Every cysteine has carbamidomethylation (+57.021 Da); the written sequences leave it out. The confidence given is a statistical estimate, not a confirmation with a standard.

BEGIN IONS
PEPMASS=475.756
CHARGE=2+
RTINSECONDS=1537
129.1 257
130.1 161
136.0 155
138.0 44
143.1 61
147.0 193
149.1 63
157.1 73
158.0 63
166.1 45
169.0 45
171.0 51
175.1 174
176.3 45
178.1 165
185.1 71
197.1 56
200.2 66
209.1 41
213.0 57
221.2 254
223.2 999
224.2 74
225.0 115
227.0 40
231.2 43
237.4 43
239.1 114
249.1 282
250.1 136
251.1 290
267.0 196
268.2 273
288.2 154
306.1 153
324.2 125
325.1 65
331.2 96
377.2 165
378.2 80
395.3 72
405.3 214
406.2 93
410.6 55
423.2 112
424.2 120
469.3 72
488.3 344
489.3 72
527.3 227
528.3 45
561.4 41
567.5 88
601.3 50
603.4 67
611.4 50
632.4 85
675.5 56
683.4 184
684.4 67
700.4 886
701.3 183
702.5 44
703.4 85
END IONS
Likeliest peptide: HIPDAELR
Match probability: 99%
Mods: none
Calculated monoisotopic mass: 949.4981 Da
Matched intensity: 38%
Bond coverage: 5 of 7
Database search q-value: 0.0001
Ions assigned: 175.1 y1, 288.2 y2, 488.3 y4, 603.4 y5, 700.4 y6, 251.1 b2, 683.4 y6-NH3, 223.2 a2, 489.3 y4 13C, 684.4 y6-NH3 13C, 701.3 y6 13C

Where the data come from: The sample was obtained from Mycolicibacterium smegmatis. Recorded for this sample: material: whole cells; medium: Middlebrook 7H9; time: mid-exponential phase (OD600 0.8); genotype: nagA deletion mutant. Protein digestion was performed with trypsin. Instrument for these spectra: Orbitrap Fusion. Fragment masses are of low resolution, good to about 0.5 m/z.